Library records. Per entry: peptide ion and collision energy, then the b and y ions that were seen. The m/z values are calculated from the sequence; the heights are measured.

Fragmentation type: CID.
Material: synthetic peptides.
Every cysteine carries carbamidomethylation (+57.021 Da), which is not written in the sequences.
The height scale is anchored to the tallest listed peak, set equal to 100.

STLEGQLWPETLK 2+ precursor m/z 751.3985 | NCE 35
260.197	1	y2
302.171	1	b3
361.245	3	y3
387.213	1	y6 2+
431.214	4	b4
488.235	1	b5
490.287	1	y4
536.295	1	y9 2+
587.340	100	y5
600.817	2	y10 2+
616.294	5	b6
657.359	15	y11 2+
707.882	1	y12 2+
729.378	23	b7
773.419	55	y6
886.503	18	y7
915.457	40	b8
1012.510	1	b9
1014.562	5	y8
1071.583	19	y9
1141.552	3	b10
1200.626	8	y10
1242.600	3	b11
1313.710	1	y11
1355.684	3	b12

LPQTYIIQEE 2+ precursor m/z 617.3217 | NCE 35
211.144	1	b2
277.103	16	y2
339.203	2	b3
405.162	29	y3
440.250	3	b4
518.246	85	y4
603.314	24	b5
631.330	21	y5
716.398	100	b6
794.393	3	y6
829.482	56	b7
895.441	2	y7
957.540	48	b8
1023.499	1	y8
1086.583	17	b9
1120.552	1	y9

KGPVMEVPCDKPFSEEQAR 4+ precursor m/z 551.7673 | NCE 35
175.119	1	y1
186.124	1	b2
187.611	1	y3 2+
246.156	1	y2
252.132	1	y4 2+
257.146	1	b5 2+
283.176	1	b3
316.654	1	y5 2+
321.668	3	b6 2+
360.170	1	y6 2+
371.202	12	b7 2+
374.215	3	y3
382.245	2	b4
414.539	1	b11 3+
419.728	1	b8 2+
433.704	1	y7 2+
446.890	1	b12 3+
456.207	1	y11 3+
488.558	100	y12 3+
495.912	1	b13 3+
499.744	2	b9 2+
503.257	3	y4
513.285	2	b5
521.580	5	y13 3+
546.278	4	y9 2+
557.257	1	b10 2+
564.595	1	y14 3+
567.937	1	b15 3+
603.791	3	y10 2+
608.275	1	y15 3+
610.952	1	b16 3+
621.305	1	b11 2+
632.300	1	y5
642.328	25	b6
653.638	1	b17 3+
673.648	1	y17 3+
683.806	5	y11 2+
692.656	1	y18 3+
719.332	2	y6
732.333	76	y12 2+
741.396	41	b7
743.365	8	b13 2+
781.867	1	y13 2+
786.881	1	b14 2+
838.449	1	b8
846.388	1	y14 2+
851.402	1	b15 2+
866.400	1	y7
915.924	1	b16 2+
961.443	1	y16 2+
963.453	1	y8
998.480	1	b9
1015.471	1	b18 2+
1038.480	1	y18 2+
1091.548	1	y9

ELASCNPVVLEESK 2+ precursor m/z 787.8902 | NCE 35
234.145	4	y2
243.134	2	b2
314.171	4	b3
363.187	14	y3
401.203	2	b4
402.229	2	y7 2+
450.755	2	y8 2+
492.230	38	y4
507.777	1	y9 2+
561.234	5	b5
587.792	10	y10 2+
605.314	100	y5
631.308	15	y11 2+
666.827	33	y12 2+
675.277	11	b6
704.383	38	y6
723.369	9	y13 2+
772.329	4	b7
803.451	4	y7
871.398	7	b8
900.504	69	y8
970.466	23	b9
1014.547	42	y9
1083.550	17	b10
1174.577	20	y10
1212.593	9	b11
1261.609	26	y11
1332.646	12	y12
1341.635	7	b12
1428.667	5	b13